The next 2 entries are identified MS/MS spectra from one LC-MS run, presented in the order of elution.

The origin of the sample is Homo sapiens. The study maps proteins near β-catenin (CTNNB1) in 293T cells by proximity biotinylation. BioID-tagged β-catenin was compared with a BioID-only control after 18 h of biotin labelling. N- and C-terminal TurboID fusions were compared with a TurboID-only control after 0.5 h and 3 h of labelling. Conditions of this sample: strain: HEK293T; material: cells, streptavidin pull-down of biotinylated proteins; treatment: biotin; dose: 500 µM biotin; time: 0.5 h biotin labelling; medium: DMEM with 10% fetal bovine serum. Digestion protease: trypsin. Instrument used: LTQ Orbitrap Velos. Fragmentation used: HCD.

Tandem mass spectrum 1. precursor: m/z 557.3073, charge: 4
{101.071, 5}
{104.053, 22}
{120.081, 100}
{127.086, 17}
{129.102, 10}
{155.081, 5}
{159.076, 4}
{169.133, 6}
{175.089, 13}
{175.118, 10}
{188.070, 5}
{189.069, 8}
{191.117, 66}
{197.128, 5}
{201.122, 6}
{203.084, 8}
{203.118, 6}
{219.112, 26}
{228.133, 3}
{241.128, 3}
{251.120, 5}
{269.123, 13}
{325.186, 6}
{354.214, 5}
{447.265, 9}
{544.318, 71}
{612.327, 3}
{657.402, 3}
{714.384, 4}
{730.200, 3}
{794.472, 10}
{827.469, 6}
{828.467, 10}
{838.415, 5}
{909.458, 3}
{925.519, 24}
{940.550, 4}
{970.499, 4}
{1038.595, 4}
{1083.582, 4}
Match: AFMGTPVQKLDLPGNLPGSKR
How sure: fairly high, 90%
Intensity explained: 80% | Taxon: Homo sapiens
Fragment matches:
101.071 → immonium Q
104.053 → immonium M
120.081 → immonium F
127.086 → internal-PG-CO
155.081 → internal-PG
159.076 → internal-GT
169.133 → internal-PV-CO
175.118 → y1+
189.069 → internal-MG
191.117 → a2+
197.128 → internal-PV
219.112 → b2+
228.133 → internal-VQ
269.123 → internal-PGN
325.186 → internal-PVQ
447.265 → y4+
544.318 → y5+
657.402 → y6+
828.467 → y8+
925.519 → y9+
1038.595 → y10+

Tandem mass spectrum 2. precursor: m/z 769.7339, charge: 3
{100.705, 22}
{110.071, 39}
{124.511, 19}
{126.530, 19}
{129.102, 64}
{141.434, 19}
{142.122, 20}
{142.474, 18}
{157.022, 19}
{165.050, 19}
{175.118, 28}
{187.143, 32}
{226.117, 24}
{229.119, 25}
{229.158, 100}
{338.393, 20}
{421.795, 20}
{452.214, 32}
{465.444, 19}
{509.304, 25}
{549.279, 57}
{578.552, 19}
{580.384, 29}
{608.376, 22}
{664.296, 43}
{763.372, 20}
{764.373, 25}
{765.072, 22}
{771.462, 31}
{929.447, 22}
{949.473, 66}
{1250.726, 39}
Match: LTGMAFRVPTANVSVVDLTC[+57.0215]R
How sure: fairly high, 90%
Intensity explained: 21% | Taxon: Homo sapiens
Fragment matches:
175.118 → y1+
187.143 → a2+
549.279 → y4+
763.372 → y6+
949.473 → y8+